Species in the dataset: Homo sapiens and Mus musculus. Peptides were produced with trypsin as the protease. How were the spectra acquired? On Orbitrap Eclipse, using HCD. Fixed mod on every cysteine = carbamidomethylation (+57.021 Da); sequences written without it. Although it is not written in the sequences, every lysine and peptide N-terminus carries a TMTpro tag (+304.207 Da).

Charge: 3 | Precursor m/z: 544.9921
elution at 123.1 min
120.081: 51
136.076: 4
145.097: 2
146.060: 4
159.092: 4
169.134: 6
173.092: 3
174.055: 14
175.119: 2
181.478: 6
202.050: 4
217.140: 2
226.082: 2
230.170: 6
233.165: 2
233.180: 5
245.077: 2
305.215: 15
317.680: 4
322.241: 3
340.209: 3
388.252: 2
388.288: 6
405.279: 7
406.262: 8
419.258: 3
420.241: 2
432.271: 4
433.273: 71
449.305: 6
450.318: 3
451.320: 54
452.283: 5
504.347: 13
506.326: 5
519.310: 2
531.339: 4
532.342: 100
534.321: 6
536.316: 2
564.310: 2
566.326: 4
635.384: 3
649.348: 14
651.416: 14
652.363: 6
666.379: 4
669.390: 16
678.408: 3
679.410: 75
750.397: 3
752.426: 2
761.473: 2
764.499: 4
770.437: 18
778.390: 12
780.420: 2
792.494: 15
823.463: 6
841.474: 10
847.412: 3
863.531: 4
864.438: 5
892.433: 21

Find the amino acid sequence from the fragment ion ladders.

Charge 3+ and m/z 544.9921 put the neutral mass of the precursor at 1631.954 Da.

y series read C-terminus first; origin at water plus a proton (19.018):
y1 451.320: +432.302 = K(+304.21)
y? 669.390: +218.070 = a gap (could be A + M(+15.99), or M + S, in either order)
y? 770.437: +101.047 = T
y? 841.474: +71.037 = A
Remaining mass between the last y ion and MH+: 791.49 = residues not identified by this step

b ions read from the N-terminal end; the starting point is a proton (1.007):
b1 433.273: +432.266 = Q with the terminal +304.21
b2 532.342: +99.069 = V
b3 679.410: +147.068 = F
b4 792.494: +113.084 = L/I
b5 863.531: +71.037 = A
Subtracting water and the last b ion from MH+: 751.42 = residues not identified by this step

Reading, N- to C-terminus: QVFLAT[218.070 Da]K (unresolved stretches are given as masses). I and L are not distinguished.

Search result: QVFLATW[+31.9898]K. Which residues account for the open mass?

218.070 = W[+31.9898] (calculated 218.069)
The peptide's calculated mass is 1631.953 Da.

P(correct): 90%
Fragment matches: 451.320: y1; 669.390: y2; 770.437: y3; 841.474: y4; 433.273: b1; 532.342: b2; 679.410: b3; 792.494: b4; 863.531: b5; 652.363: y2-NH3; 752.426: y3-H2O; 823.463: y4-H2O; 405.279: a1; 504.347: a2; 651.416: a3; 764.499: a4; 145.097: int. AT-CO; 173.092: int. AT; 120.081: Imm-F; 159.092: Imm-W; 305.215: tag ion